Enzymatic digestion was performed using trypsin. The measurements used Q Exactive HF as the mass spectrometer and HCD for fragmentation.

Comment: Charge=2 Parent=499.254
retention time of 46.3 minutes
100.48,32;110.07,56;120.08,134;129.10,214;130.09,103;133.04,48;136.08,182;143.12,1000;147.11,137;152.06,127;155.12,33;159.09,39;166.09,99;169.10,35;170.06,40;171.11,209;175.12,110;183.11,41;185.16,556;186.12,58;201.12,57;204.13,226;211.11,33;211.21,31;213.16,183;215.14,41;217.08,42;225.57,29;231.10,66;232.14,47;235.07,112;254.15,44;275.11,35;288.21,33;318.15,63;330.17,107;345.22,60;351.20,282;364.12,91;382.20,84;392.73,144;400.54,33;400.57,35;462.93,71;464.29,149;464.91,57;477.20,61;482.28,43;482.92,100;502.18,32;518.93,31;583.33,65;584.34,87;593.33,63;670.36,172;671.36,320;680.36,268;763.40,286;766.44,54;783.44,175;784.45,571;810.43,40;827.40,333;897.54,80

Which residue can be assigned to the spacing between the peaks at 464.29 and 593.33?
A difference of 129.04 is observed; it matches glutamate (E), residue mass 129.04.

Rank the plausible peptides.
AVM(+15.99)SELFGK
ID confidence: secure

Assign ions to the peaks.
120.08 [F immonium], 129.10 [y_1-H2O], 130.09 [y_1-NH3], 143.12 [a_2], 147.11 [y_1], 171.11 [b_2], 186.12 [y_2-H2O], 204.13 [y_2], 254.15 [b_3-CH4SO], 318.15 [b_3], 330.17 [int SEL], 351.20 [y_3], 364.12 [int M(+15.99)SE], 464.29 [y_4], 477.20 [int M(+15.99)SEL], 593.33 [y_5], 680.36 [y_6], 763.40 [y_7-CH4SO], 827.40 [y_7]

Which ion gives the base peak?
What appears at m/z 143.12 is a_2, namely the first 2 residues (AV), charge 1+, minus CO.

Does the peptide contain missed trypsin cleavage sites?
None.

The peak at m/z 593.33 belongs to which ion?
The peak at m/z 593.33 belongs to y_5, i.e. the last 5 residues (ELFGK), charge 1+.